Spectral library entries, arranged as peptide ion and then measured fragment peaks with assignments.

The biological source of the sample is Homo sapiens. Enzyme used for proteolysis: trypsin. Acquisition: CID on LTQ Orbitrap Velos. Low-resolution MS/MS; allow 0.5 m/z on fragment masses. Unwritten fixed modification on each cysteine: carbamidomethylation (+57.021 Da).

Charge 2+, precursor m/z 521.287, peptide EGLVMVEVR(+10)
185.2 49 <y1>
281.1 107
282.1 76
283.1 163
284.2 259 <y2>
300.2 92 <b3>
353.2 280
354.3 56
371.4 75
381.2 505 <b4-H2O>
382.2 77 <b4-H2O iso1>
399.2 47 <b4>
412.3 53
413.3 441 <y3>
414.2 50 <y3 iso1>
417.0 57
428.2 38 <y7++>
436.3 81
460.4 38
476.2 37
478.3 35
484.2 58
485.3 38
494.1 76
557.1 42
611.2 106 <b6-H2O>
621.1 67
642.3 95
643.3 999 <y5>
644.3 222 <y5 iso1>
656.1 50
681.6 44
694.9 39
713.1 146
714.0 47
720.2 36
741.4 42
742.4 241 <y6>
743.4 86 <y6 iso1>
758.4 49 <b7>
Probability: 99%